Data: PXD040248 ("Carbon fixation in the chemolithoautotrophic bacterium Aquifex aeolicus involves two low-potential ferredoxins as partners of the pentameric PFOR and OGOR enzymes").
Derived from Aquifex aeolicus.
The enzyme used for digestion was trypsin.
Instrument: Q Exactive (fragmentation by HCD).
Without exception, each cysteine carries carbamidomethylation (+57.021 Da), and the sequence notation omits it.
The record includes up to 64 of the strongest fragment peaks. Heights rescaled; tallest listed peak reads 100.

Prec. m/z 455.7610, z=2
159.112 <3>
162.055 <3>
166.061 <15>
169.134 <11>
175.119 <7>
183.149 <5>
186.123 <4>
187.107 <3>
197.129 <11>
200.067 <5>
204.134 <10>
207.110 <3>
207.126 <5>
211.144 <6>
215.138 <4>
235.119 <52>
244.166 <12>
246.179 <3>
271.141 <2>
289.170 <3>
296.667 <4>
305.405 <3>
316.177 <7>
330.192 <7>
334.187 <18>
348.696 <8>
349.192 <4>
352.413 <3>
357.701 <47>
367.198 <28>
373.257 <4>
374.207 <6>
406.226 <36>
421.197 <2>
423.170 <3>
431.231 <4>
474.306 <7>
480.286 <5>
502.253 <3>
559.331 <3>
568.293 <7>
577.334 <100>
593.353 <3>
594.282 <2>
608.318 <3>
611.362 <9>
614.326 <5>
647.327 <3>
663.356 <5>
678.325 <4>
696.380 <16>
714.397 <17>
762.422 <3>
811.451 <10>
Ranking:
#1 VPHPIYGK | 99%
Mods: none
Elemental formula: C44H67N11O10
Error: +0.2 ppm
Explained intensity: 69%
Cleavages seen: 6 of 7
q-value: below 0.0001
From protein: Small ribosomal subunit protein uS17 (rpsQ, O66439)
Location: 38-45
Order not fixed by the main ion series: G7-K8
Peak annotations: 169.13 [a2], 183.15 [PI-CO internal], 186.12 [y2-H2O], 187.11 [y2-NH3], 197.13 [b2], 204.13 [y2], 211.14 [PI internal], 235.12 [PH internal], 289.17 [y5++], 316.18 [b3-H2O], 334.19 [b3], 357.70 [y6++], 367.20 [y3], 374.21 [PIY internal], 406.23 [y7++], 431.23 [PIYG internal], 480.29 [y4], 577.33 [y5], 608.32 [PHPIY internal], 714.40 [y6], 811.45 [y7]